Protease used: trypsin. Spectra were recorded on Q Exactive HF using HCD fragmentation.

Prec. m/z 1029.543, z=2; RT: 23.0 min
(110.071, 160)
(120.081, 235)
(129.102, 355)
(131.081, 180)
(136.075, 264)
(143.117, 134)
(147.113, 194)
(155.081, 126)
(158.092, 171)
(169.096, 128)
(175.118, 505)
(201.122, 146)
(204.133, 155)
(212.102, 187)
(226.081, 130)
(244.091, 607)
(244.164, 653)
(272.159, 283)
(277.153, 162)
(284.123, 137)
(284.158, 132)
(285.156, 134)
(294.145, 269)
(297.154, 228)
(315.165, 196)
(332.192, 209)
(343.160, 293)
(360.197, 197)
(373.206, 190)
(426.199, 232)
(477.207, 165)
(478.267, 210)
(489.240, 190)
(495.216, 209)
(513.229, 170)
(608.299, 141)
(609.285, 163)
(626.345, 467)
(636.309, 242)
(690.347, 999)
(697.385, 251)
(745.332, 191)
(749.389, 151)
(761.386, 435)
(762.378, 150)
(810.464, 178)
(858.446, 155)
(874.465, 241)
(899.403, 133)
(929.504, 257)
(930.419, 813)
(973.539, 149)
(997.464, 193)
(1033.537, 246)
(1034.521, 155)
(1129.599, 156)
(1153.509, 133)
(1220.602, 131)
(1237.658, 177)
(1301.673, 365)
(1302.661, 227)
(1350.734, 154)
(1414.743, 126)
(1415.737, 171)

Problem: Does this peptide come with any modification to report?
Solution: Yes. On the peptide: deamidation on N9 and oxidation on M19.

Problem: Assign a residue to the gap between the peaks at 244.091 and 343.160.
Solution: Here the gap is 99.069, a match for valine (V) with its residue mass of 99.068.

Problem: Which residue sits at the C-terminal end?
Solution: Lysine, symbol K.

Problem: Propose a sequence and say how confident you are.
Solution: {"ENVTSIIGN[Deamidated]GVVLAPDALM[Oxidation]K": "95%"}

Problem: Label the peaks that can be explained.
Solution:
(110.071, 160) none
(120.081, 235) none
(129.102, 355) y1-H2O
(131.081, 180) none
(136.075, 264) none
(143.117, 134) none
(147.113, 194) y1
(155.081, 126) none
(158.092, 171) none
(169.096, 128) none
(175.118, 505) none
(201.122, 146) none
(204.133, 155) none
(212.102, 187) none
(226.081, 130) b2-H2O
(244.091, 607) b2
(244.164, 653) none
(272.159, 283) none
(277.153, 162) none
(284.123, 137) int. APD
(284.158, 132) none
(285.156, 134) none
(294.145, 269) y2
(297.154, 228) none
(315.165, 196) a3
(332.192, 209) none
(343.160, 293) b3
(360.197, 197) none
(373.206, 190) none
(426.199, 232) b4-H2O
(477.207, 165) none
(478.267, 210) y4
(489.240, 190) none
(495.216, 209) none
(513.229, 170) b5-H2O
(608.299, 141) none
(609.285, 163) none
(626.345, 467) y6-CH4SO
(636.309, 242) none
(690.347, 999) y6
(697.385, 251) y7-CH4SO
(745.332, 191) none
(749.389, 151) none
(761.386, 435) y7
(762.378, 150) none
(810.464, 178) y8-CH4SO
(858.446, 155) none
(874.465, 241) y8
(899.403, 133) none
(929.504, 257) none
(930.419, 813) none
(973.539, 149) y9
(997.464, 193) none
(1033.537, 246) none
(1034.521, 155) none
(1129.599, 156) none
(1153.509, 133) none
(1220.602, 131) none
(1237.658, 177) none
(1301.673, 365) y13
(1302.661, 227) none
(1350.734, 154) b14-H2O
(1414.743, 126) y14
(1415.737, 171) y14 iso1

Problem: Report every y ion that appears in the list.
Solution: y1, y2, y4, y6, y7, y8, y9, y13 and y14.

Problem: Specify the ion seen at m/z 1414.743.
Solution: m/z 1414.743 corresponds to y14, i.e. the last 14 residues (IGNGVVLAPDALMK), charge 1+.

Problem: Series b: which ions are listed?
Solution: b2 and b3.

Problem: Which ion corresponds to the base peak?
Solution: For m/z 690.347, the assignment is y6: the last 6 residues (PDALMK), charge 1+.